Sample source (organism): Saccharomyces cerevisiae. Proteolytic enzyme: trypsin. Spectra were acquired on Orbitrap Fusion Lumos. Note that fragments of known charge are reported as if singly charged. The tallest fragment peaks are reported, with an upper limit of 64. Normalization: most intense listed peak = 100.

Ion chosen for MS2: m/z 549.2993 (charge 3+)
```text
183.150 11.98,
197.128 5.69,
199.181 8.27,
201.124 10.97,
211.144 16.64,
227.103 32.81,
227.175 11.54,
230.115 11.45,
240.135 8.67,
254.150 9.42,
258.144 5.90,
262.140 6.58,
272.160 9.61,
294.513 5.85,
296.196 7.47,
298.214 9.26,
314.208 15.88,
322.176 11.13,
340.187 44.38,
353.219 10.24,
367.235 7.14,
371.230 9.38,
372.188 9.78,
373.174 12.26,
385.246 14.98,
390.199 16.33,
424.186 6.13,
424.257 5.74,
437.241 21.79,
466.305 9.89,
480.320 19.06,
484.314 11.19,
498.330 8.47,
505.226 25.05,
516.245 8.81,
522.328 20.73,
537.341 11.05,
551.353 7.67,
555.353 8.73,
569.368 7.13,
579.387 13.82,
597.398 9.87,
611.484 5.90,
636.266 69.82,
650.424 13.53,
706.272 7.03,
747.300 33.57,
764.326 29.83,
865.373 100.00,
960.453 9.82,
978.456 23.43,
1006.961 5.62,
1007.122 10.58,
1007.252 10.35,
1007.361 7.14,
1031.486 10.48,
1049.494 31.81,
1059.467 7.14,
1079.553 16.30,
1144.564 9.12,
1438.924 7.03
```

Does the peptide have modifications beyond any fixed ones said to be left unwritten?
No, there is none to report.

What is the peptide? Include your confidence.
  VASILLALTQMDQDK [high, 99%]

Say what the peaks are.
199.181,internal IL-CO
201.124,internal SI
227.175,internal IL
230.115,internal TQ
240.135,b3-H2O
254.150,internal ASI-H2O
258.144,b3
262.140,y2
272.160,internal ASI
296.196,internal SIL-H2O
298.214,internal LLA
314.208,internal SIL
353.219,b4-H2O
371.230,b4
372.188,y3-H2O
373.174,y3-NH3
385.246,internal ASIL
390.199,y3
424.186,y7-H2O 2+
466.305,b5-H2O
484.314,b5
505.226,y4
516.245,y9-H2O 2+
579.387,b6-H2O
597.398,b6
636.266,y5
650.424,b7-H2O
747.300,y6-NH3
764.326,y6
865.373,y7
960.453,y8-H2O
978.456,y8
1031.486,y9-H2O
1049.494,y9
1144.564,y10-H2O

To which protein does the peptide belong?
DNA-directed RNA polymerase II subunit RPB3 (RPB3, P16370), residues 255 to 269.

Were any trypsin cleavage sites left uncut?
No site was missed.